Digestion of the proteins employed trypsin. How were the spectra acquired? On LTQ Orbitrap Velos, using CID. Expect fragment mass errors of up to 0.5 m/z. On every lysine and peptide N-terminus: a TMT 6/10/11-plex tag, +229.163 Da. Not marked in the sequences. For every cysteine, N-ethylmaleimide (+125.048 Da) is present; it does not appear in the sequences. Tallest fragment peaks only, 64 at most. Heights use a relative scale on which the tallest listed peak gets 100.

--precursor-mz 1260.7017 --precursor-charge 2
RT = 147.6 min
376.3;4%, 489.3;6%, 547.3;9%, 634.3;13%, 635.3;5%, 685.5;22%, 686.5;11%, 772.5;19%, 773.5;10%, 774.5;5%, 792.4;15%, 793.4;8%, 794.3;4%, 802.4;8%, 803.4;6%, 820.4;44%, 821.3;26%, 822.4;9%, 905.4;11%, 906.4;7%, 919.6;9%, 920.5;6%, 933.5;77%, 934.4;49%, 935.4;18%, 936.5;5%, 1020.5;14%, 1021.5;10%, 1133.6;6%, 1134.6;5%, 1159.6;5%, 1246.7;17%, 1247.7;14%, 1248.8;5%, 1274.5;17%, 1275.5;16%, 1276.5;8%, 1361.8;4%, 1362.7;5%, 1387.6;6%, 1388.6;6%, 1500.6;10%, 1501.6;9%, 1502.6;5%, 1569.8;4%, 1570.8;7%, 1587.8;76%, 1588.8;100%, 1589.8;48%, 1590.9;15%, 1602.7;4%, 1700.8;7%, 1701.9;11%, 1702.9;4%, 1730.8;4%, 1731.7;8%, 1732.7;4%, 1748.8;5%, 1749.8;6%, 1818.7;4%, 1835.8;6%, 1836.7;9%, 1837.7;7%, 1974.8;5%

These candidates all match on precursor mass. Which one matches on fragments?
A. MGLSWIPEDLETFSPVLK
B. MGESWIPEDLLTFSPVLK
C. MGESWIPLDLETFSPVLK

B, sequence MGESWIPEDLLTFSPVLK. b and y ions matched: 10 for A, 22 for B and 16 for C.

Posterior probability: 99%
Assignments:
376.3  y1
489.3  y2
547.3  b3
634.3  b4
635.3  b4 13C
685.5  y4
686.5  y4 13C
772.5  y5
773.5  y5 13C
792.4  a5
802.4  b5-H2O
820.4  b5
821.3  b5 13C
905.4  a6
919.6  y6
920.5  y6 13C
933.5  b6
934.4  b6 13C
1020.5  y7
1021.5  y7 13C
1133.6  y8
1134.6  y8 13C
1159.6  b8
1246.7  y9
1247.7  y9 13C
1274.5  b9
1275.5  b9 13C
1361.8  y10
1387.6  b10
1388.6  b10 13C
1500.6  b11
1501.6  b11 13C
1569.8  y12-H2O
1570.8  y12-NH3
1587.8  y12
1730.8  b13-H2O
1748.8  b13
1749.8  b13 13C
1835.8  b14